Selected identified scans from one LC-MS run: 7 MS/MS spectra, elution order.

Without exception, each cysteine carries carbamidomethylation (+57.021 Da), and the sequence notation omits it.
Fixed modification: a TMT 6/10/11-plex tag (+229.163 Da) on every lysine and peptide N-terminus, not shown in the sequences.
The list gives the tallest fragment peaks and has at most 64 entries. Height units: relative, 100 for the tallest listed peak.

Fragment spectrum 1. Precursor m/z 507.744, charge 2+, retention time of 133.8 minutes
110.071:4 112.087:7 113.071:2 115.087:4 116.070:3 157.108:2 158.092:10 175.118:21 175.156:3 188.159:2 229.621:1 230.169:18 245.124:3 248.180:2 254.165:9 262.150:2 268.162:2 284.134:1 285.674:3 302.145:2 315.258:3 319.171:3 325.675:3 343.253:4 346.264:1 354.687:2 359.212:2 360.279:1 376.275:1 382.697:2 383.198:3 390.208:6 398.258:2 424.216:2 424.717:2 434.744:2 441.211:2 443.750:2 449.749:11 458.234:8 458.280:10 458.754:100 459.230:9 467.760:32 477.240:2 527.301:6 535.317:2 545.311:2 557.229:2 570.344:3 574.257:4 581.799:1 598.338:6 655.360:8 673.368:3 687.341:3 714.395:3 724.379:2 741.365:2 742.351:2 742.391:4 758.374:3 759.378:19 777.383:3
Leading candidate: LDS[+79.9663]AGSR, probability 98%
Theoretical neutral mass: 1013.4746 Da
Fragment assignments:
immonium R-NH3 112.087
y1-H2O 157.108
y1-NH3 158.092
y1 175.118
tag ion 230.169
y2-NH3 245.124
y2 262.150
y3-NH3 302.145
a1 315.258
y3 319.171
b1 343.253
y4 390.208
b2 458.280
parent-H3PO4 2+ 458.754
y5-H3PO4 459.230
b3-H3PO4 527.301
y6-H3PO4 574.257
b4-H3PO4 598.338
b5-H3PO4 655.360
b6-H3PO4 742.391

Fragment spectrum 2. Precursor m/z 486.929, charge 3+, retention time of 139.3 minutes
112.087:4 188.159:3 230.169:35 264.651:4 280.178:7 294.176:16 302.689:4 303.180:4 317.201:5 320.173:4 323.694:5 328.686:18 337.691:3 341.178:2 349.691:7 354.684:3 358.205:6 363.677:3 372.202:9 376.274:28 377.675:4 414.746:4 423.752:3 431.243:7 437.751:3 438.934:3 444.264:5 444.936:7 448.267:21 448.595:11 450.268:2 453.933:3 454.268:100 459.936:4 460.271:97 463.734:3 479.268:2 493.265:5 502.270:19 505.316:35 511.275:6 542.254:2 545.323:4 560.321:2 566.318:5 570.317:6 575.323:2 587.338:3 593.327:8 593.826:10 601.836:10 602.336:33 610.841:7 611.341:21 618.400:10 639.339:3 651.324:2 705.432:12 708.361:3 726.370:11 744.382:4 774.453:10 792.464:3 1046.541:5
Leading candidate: SNRS[+79.9663]SLEK, probability 98%
Theoretical neutral mass: 1457.7645 Da; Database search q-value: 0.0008; Species: Chlamydomonas reinhardtii
Fragment assignments:
immonium R-NH3 112.087
tag ion 230.169
b3 2+ 294.176
b1 317.201
b4-H3PO4 2+ 328.686
b5-H3PO4 2+ 372.202
y1 376.274
b4 2+ 377.675
b2 431.243
parent-H3PO4 3+ 454.268
b7-H3PO4 2+ 493.265
y2 505.316
b7 2+ 542.254
b3-NH3 570.317
b3 587.338
y3 618.400
y4 705.432
y5-H3PO4 774.453

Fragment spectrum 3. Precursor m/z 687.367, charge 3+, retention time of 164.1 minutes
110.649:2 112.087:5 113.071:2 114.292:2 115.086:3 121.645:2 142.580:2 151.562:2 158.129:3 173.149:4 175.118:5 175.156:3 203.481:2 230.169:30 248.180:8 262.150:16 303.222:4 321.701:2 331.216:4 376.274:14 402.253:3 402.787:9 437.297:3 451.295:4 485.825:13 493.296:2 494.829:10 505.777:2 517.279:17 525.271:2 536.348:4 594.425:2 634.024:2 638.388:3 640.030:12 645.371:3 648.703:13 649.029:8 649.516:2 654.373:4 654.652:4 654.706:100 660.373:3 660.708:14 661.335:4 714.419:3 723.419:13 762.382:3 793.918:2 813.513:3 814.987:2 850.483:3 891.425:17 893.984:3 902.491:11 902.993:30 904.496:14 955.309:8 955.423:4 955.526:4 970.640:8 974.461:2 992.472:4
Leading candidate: TADGSTETPS[+79.9663]AKK, probability 95%
Theoretical neutral mass: 2059.0807 Da; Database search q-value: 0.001; Species: Chlamydomonas reinhardtii
Fragment assignments:
tag ion 230.169
a1 303.222
b1 331.216
y1 376.274
b2 402.253
y3 2+ 402.787
y4-H3PO4 2+ 437.297
y5-H3PO4 2+ 485.825
b3 517.279
y6-H3PO4 2+ 536.348
parent-H3PO4 3+ 654.706
b5 661.335
y10-H3PO4 2+ 723.419
b6 762.382
b12-H3PO4 2+ 793.918
b7 891.425
y5-H3PO4 970.640
b8-H2O 974.461
b8 992.472

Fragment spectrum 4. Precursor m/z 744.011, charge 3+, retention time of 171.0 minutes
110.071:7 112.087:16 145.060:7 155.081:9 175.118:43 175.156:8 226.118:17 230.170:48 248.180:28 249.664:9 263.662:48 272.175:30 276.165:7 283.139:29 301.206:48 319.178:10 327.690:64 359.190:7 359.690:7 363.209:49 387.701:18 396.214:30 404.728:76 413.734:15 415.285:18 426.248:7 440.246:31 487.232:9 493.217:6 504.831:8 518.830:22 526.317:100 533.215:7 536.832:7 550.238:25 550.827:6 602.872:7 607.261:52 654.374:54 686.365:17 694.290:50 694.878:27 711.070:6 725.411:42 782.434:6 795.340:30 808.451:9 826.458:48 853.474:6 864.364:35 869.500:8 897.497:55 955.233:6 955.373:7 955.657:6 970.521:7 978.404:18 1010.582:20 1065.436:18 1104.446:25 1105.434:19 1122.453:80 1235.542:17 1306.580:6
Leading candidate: APQQATAIGSNS[+79.9663]TSGGGCTR, probability 95%
Theoretical neutral mass: 2229.0048 Da; Species: Chlamydomonas reinhardtii
Fragment assignments:
immonium R-NH3 112.087
int(GS) 145.060
y1 175.118
int(PQ) 226.118
tag ion 230.170
y2 276.165
b1 301.206
y4 493.217
b3 526.317
y5-NH3 533.215
y5 550.238
y6 607.261
b4 654.374
y7 694.290
b5 725.411
y8 795.340
b6-H2O 808.451
b6 826.458
y9-H3PO4 864.364
a7 869.500
b7 897.497
y10-H3PO4 978.404
b8 1010.582
y11-H3PO4 1065.436
y12-H3PO4 1122.453
y13-H3PO4 1235.542
y14-H3PO4 1306.580

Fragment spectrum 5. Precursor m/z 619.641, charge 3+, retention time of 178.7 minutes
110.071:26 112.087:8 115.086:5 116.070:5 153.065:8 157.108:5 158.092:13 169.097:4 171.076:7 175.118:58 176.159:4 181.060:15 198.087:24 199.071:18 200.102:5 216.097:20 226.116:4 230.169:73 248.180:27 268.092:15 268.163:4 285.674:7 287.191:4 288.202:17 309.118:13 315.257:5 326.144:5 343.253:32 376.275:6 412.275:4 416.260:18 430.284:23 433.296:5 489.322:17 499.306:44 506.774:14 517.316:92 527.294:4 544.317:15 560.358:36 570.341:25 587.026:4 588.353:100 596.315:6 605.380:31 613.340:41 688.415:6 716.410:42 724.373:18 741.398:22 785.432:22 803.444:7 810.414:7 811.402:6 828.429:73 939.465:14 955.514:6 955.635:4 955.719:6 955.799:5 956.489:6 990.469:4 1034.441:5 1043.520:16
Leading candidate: LSSAQSQSQS[+79.9663]QQLR, probability 98%
Theoretical neutral mass: 1855.8992 Da; Species: Chlamydomonas reinhardtii
Fragment assignments:
immonium R-NH3 112.087
y1-H2O 157.108
y1-NH3 158.092
y1 175.118
int(QS-H2O) 198.087
int(AQ) 200.102
int(QS) 216.097
tag ion 230.169
y2 288.202
a1 315.257
b1 343.253
b2-H2O 412.275
y3 416.260
b2 430.284
a3 489.322
b3-H2O 499.306
b3 517.316
y4-NH3 527.294
y4 544.317
a4 560.358
b4-H2O 570.341
b4 588.353
y5-H3PO4 613.340
a5 688.415
b5 716.410
y6-H3PO4 741.398
b6-H2O 785.432
b6 803.444
y7-H3PO4 828.429
y8-H3PO4 956.489
y9-H3PO4 1043.520

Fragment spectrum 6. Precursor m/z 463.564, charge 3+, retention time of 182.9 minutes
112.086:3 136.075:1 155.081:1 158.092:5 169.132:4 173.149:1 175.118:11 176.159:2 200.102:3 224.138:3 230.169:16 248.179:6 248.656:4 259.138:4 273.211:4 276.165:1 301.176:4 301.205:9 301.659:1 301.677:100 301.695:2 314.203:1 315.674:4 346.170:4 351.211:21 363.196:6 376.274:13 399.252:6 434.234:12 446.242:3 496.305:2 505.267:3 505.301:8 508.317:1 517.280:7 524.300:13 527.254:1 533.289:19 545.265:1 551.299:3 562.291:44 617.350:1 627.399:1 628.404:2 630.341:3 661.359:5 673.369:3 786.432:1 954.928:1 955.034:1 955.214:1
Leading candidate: AYS[+79.9663]PVGAASTR, probability 99%
Theoretical neutral mass: 1387.6700 Da; Species: Chlamydomonas reinhardtii
Fragment assignments:
immonium R-NH3 112.086
immonium Y 136.075
y1-NH3 158.092
y1 175.118
int(GAA) 200.102
tag ion 230.169
y2-NH3 259.138
a1 273.211
y2 276.165
b1 301.205
y3-NH3 346.170
y3 363.196
y4 434.234
y5 505.267
b3-H3PO4 533.289
y6-NH3 545.265
y6 562.291
b4-H3PO4 630.341
y7 661.359
b6-H3PO4 786.432

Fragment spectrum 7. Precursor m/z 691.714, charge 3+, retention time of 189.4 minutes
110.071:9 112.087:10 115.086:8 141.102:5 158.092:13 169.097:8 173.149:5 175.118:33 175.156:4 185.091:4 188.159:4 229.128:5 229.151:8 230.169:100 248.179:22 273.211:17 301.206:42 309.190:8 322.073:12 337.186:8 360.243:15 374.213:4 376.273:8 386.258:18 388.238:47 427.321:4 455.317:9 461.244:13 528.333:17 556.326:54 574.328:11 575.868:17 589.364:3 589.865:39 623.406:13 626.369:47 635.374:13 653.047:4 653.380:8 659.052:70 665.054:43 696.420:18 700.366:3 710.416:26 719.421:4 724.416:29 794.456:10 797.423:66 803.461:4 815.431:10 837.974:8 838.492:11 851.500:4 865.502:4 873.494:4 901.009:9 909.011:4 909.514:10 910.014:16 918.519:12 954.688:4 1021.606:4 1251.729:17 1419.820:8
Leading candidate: ASPAPAPKPGS[+79.9663]ISGAAR, probability 99%
Theoretical neutral mass: 2072.1185 Da; Species: Chlamydomonas reinhardtii
Fragment assignments:
immonium R-NH3 112.087
int(PA-CO) 141.102
y1-NH3 158.092
int(PA) 169.097
y1 175.118
int(SP) 185.091
y2-NH3 229.128
tag ion 230.169
a1 273.211
b1 301.206
int(PAPA) 337.186
a2 360.243
y4 374.213
b2 388.238
int(PK-CO) 427.321
int(PK) 455.317
y5 461.244
a4 528.333
b4 556.326
y6 574.328
b8 2+ 589.865
int(PAPK) 623.406
y11-H3PO4 2+ 626.369
b5-H2O 635.374
b5 653.380
parent-H3PO4 3+ 659.052
a6 696.420
y8-H3PO4 700.366
y13-H3PO4 2+ 710.416
b6 724.416
y15-H3PO4 2+ 794.456
y9-H3PO4 797.423
b7-H2O 803.461
y16-H3PO4 2+ 837.974
b15-H3PO4 2+ 865.502
y11-H3PO4 1251.729
y13-H3PO4 1419.820

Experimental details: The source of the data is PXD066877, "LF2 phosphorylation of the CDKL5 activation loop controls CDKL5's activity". Taxonomy: Chlamydomonas reinhardtii. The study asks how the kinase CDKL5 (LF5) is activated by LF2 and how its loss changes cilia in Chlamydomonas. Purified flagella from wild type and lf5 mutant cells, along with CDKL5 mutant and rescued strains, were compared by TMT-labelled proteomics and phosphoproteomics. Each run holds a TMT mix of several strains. Recorded for this sample: method: TMT 6-plex, Q Exactive Plus. Proteins were subjected to digestion with trypsin. Ion dissociation was performed by HCD.